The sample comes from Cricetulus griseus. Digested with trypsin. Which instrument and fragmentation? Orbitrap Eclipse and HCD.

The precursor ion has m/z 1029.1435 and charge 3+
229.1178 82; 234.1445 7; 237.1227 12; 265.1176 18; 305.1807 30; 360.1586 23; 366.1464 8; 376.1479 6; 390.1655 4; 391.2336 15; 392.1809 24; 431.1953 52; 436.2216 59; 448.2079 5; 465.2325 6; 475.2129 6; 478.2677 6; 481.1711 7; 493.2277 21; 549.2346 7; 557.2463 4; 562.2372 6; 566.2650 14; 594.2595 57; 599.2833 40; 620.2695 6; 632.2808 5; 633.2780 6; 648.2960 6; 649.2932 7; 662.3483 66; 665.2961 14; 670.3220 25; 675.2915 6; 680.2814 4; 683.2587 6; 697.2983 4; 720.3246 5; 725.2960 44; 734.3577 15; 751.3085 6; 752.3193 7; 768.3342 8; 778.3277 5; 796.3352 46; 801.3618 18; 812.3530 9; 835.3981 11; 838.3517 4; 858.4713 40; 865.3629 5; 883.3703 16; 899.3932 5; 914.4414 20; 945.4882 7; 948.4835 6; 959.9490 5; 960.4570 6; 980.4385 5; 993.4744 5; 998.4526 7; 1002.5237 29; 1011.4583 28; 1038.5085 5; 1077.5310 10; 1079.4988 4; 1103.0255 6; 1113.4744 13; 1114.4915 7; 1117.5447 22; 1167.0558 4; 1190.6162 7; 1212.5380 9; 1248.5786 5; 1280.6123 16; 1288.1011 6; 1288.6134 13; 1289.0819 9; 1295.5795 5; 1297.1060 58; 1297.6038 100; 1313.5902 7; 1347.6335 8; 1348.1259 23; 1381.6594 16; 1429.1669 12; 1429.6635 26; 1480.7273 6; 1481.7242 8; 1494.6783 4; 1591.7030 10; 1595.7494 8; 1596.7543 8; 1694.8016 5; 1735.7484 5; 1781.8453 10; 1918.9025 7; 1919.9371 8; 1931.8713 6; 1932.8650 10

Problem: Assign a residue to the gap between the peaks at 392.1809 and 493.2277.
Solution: The gap equals 101.0468 and corresponds to threonine (T), which has a residue mass of 101.0477.

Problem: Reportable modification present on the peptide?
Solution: No modification to report.

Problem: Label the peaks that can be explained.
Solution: {"229.1178": "b2", "390.1655": "int PYE", "391.2336": "y3", "392.1809": "b3", "465.2325": "a4", "475.2129": "b4-H2O", "478.2677": "y4", "493.2277": "b4", "662.3483": "y6", "858.4713": "y8", "945.4882": "y9", "959.9490": "y18^2", "960.4570": "y18^2 13C", "1002.5237": "y10", "1114.4915": "b20^2", "1117.5447": "y11", "1167.0558": "y22^2", "1212.5380": "b22^2", "1248.5786": "y23^2", "1280.6123": "y12", "1288.1011": "y24-H2O^2", "1288.6134": "y24-NH3^2", "1295.5795": "b24-H2O^2", "1297.1060": "y24^2", "1297.6038": "y24^2 13C", "1347.6335": "y25^2", "1348.1259": "b25^2", "1381.6594": "y13", "1429.1669": "y26^2", "1429.6635": "y26^2 13C", "1480.7273": "y14", "1481.7242": "y14 13C", "1595.7494": "y15", "1596.7543": "y15 13C", "1694.8016": "y16", "1781.8453": "y17", "1918.9025": "y18"}

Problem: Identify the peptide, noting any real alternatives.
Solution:
1. VEYTPYEEGVHSVDVTYDGSPVPSSPFK | 99%

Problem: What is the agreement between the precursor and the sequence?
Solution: m/z calculated: 1029.1486. Resulting error: -5.0 ppm.

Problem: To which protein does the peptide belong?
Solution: Filamin, alpha (Flna, A0A8C2LZW1), residues 1319 to 1346; it is shared, with other genes numbering 2.